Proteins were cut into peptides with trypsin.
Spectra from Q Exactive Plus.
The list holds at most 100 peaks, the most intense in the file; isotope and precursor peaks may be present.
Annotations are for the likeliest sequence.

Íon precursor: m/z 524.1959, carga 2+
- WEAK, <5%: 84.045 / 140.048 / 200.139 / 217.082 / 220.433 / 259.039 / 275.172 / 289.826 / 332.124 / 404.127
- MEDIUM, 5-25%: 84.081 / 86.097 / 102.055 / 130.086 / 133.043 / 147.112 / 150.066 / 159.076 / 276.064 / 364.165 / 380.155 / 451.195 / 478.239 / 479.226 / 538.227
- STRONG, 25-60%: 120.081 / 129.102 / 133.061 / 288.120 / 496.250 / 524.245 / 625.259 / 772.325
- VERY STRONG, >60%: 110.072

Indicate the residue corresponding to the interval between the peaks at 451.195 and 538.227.
Gap of 87.032 observed, consistent with residue mass 87.032 for serine (S).

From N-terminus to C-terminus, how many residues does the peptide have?
9 residues in total.

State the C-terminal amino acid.
K (lysine).

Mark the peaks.
147.112	y1
364.165	y3
451.195	y4
538.227	y5
625.259	y6
772.325	y7
276.064	b2
129.102	y1-H2O
130.086	y1-NH3
84.081	Imm-K-NH3
120.081	Imm-F
133.043	Imm-C(cam)

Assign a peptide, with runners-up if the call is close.
DC(+57.02)FSSSC(+57.02)GK (very strong)

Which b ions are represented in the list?
b2.